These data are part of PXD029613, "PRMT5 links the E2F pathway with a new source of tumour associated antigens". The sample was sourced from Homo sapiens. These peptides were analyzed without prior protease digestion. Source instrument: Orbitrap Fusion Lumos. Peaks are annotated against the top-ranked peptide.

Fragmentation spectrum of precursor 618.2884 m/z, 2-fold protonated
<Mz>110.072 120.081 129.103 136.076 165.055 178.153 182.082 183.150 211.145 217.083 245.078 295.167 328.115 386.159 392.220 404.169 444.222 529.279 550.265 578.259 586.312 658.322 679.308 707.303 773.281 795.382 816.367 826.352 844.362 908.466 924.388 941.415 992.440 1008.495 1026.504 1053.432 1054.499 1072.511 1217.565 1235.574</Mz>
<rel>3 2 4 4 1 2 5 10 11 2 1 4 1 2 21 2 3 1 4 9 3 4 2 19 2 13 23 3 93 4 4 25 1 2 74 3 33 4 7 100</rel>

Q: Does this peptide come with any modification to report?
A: Yes, it carries cyclisation to pyroglutamate on the N-terminus.

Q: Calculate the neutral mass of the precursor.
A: The value is 1234.562 Da, the product of (m/z − 1.00728) and 2.

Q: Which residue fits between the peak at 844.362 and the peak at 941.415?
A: For a gap of 97.053, the match is proline (P), with residue mass 97.053.

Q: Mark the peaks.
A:
182.08 y1
295.17 y2
392.22 y3
529.28 y4
658.32 y5
795.38 y6
908.47 y7
328.12 b3
578.26 b5
707.30 b6
844.36 b7
941.42 b8
1054.50 b9
826.35 b7-18
924.39 b8-17
550.27 a5
679.31 a6
816.37 a7
1026.50 a9
1235.57 prec
183.15 internal PL-28
211.15 internal PL
217.08 internal TD
386.16 internal HEH-18
404.17 internal HEH
110.07 immonium H
136.08 immonium Y

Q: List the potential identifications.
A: [Gln->pyro-Glu]-QTDLHEHPLY (firm)

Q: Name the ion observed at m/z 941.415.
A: The ion b8 accounts for m/z 941.415: the first 8 residues (QTDLHEHP), charge 1+.

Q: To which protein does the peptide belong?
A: 28S rRNA (cytosine-C(5))-methyltransferase (NSUN5, Q96P11), residues 194 to 203 (other genes whose proteins hold it: 1).

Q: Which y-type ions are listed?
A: y1, y2, y3, y4, y5, y6 and y7.